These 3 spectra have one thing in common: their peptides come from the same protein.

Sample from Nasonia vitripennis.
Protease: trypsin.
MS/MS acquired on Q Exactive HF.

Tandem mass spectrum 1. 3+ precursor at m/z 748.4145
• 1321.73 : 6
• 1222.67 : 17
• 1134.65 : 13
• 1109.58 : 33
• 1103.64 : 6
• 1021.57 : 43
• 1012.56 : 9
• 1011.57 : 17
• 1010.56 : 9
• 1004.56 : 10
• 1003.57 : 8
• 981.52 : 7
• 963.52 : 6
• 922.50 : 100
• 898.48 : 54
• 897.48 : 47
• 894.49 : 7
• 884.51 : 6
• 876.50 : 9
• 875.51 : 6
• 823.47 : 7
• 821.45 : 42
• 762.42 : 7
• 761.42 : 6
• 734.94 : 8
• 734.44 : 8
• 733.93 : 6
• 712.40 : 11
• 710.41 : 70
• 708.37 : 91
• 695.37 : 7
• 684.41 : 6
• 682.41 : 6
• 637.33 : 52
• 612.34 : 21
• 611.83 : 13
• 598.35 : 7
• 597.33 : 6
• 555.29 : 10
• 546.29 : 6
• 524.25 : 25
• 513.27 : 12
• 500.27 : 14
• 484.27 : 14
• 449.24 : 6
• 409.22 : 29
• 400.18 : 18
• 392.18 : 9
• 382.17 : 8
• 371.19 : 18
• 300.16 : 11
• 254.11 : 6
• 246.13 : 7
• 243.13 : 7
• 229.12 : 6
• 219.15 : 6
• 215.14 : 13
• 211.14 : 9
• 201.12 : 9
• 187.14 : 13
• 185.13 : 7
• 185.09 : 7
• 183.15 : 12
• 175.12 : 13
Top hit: KIEEPIPSSQLVTLAIDYAR (confidence 99%)
Peak identities: y1+ (175.12), int PI-CO (183.15), int PS (185.09), int LA (185.13), int TL-CO (187.14), int VT (201.12), int PI (211.14), int TL (215.14), int ID (229.12), int IE (243.13), y4-NH3++ (254.11), int AID (300.16), int IDY (392.18), int PSSQ (400.18), y3+ (409.22), b4+ (500.27), int PSSQL (513.27), y4+ (524.25), b10-H2O++ (546.29), b10++ (555.29), b11++ (611.83), int PSSQLV (612.34), y5+ (637.33), a6+ (682.41), y6+ (708.37), b6+ (710.41), y7+ (821.45), b8+ (894.49), y8+ (922.50), b9+ (981.52), y9+ (1021.57), b10+ (1109.58), y10+ (1134.65), b11+ (1222.67), b12+ (1321.73)

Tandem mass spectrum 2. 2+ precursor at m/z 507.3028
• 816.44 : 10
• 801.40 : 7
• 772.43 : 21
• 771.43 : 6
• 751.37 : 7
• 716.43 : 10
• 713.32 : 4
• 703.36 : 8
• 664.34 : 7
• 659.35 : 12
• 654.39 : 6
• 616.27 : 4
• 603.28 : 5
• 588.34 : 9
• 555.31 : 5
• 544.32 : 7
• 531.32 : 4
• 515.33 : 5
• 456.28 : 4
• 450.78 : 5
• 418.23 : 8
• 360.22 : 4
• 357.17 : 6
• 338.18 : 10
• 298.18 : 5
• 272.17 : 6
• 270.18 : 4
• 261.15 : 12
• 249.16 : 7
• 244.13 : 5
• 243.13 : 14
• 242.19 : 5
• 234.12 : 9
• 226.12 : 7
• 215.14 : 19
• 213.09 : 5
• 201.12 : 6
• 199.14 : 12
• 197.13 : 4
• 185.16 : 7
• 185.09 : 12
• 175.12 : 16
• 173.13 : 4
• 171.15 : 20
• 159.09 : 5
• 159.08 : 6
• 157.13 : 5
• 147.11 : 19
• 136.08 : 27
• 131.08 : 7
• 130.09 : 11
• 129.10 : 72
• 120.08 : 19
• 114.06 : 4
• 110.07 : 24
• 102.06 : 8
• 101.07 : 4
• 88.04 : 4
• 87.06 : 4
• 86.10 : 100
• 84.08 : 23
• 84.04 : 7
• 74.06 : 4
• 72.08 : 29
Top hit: [Acetyl]-AALKEVVNK (confidence 99%)
Peak identities: immonium V (72.08), immonium E-H2O (84.04), immonium K-NH3 (84.08), immonium L/I (86.10), immonium N (87.06), immonium E (102.06), b1+ (114.06), y1-H2O+ (129.10), y1-NH3+ (130.09), y1+ (147.11), b2+ (185.09), y2-NH3+ (244.13), y2+ (261.15), a3+ (270.18), b3+ (298.18), y3+ (360.22), y8++ (450.78), int KEVV (456.28), b5+ (555.31), y5+ (588.34), b6+ (654.39), y6+ (716.43)
Another precursor seems to contribute: VVIGDLPSSK, charge 2, m/z 507.79; its peaks: b2+ (199.14), y4+ (418.23), y5+ (531.32), y7+ (703.36), y8+ (816.44)

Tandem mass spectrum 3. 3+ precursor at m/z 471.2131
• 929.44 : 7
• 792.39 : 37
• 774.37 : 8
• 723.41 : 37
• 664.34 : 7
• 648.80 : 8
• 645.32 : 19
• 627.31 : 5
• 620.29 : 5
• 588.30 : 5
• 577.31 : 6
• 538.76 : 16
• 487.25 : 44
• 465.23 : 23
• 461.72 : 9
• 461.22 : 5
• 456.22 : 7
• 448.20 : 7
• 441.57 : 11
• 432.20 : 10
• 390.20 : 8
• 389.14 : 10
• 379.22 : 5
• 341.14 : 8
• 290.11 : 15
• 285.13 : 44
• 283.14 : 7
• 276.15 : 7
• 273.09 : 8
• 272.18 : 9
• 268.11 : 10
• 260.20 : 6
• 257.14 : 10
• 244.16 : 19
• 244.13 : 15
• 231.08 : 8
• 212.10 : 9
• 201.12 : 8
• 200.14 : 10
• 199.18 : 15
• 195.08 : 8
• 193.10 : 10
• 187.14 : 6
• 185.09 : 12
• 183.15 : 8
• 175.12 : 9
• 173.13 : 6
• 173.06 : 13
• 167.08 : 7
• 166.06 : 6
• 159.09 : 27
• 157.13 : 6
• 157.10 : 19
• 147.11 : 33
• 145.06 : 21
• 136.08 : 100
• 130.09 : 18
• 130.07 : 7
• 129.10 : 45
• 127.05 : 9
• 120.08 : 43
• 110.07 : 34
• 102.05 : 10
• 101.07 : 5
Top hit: DGYFHFGTPNEK (confidence 99%)
Peak identities: immonium E (102.05), immonium H (110.07), immonium F (120.08), y1-H2O+ (129.10), y1-NH3+ (130.09), immonium Y (136.08), a2+ (145.06), y1+ (147.11), b2+ (173.06), int PN (212.10), y4++ (244.13), int FH-CO (257.14), y2+ (276.15), int FH (285.13), int PNE (341.14), y3+ (390.20), int FHF (432.20), int YFH (448.20), y8-H2O++ (456.22), y8++ (465.23), y4+ (487.25), y9++ (538.76), y5+ (588.30), y10++ (620.29), y6-H2O+ (627.31), y6+ (645.32), y11++ (648.80), y7-H2O+ (774.37), y7+ (792.39), y8+ (929.44)

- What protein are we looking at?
  26S proteasome non-ATPase regulatory subunit 8 (100115451, A0A7M7H8U9).

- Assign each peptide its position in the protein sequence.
  AALKEVVNK (2-10), DGYFHFGTPNEK (228-239), KIEEPIPSSQLVTLAIDYAR (240-259).

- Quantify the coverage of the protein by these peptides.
  The sequence coverage is 41 of 265 residues, equal to 15%.